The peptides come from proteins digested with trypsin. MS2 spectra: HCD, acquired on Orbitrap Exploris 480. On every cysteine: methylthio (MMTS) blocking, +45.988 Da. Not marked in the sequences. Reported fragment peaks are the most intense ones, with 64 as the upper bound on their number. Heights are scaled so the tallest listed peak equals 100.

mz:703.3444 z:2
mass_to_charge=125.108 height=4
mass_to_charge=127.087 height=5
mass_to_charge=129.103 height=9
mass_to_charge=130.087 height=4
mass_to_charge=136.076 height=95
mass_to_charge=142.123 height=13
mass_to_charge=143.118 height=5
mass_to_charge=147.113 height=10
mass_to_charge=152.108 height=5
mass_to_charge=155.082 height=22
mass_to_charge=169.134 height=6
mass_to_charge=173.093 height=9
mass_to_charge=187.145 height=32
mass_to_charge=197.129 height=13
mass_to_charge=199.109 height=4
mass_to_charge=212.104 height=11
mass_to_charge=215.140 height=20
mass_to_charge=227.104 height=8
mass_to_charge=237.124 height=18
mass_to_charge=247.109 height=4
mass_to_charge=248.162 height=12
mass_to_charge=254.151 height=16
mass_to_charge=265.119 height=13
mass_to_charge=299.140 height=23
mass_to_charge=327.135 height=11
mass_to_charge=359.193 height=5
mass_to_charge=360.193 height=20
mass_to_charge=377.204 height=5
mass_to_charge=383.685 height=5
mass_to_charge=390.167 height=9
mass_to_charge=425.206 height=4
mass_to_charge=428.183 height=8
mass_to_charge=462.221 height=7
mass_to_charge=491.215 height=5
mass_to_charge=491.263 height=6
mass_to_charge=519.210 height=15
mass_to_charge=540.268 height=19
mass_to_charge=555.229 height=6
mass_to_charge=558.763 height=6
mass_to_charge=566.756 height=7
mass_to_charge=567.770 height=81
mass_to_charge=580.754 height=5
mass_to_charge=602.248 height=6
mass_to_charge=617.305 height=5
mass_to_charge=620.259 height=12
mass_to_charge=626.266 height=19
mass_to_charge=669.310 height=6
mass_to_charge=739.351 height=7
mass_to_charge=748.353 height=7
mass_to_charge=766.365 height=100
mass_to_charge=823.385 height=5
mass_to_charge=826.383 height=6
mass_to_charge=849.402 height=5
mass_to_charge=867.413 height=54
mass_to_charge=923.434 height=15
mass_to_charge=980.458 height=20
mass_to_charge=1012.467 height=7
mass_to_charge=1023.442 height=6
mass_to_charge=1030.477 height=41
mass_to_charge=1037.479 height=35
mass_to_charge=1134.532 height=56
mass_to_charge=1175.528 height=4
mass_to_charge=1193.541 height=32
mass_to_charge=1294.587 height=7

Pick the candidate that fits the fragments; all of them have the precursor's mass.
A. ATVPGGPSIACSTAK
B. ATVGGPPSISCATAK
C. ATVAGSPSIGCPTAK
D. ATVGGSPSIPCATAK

A (ATVPGGPSIACSTAK).

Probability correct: 0.99
Peaks accounted for:
mz,ion
129.103,y1-H2O
130.087,y1-NH3
147.113,y1
155.082,b2-H2O
173.093,b2
212.104,internal-PGG
254.151,b3-H2O
462.221,y9(2+)
555.229,y5
558.763,y12-H2O(2+)
567.770,y12(2+)
617.305,y13(2+)
626.266,y6
739.351,y7
826.383,y8
923.434,y9
980.458,y10
1037.479,y11
1134.532,y12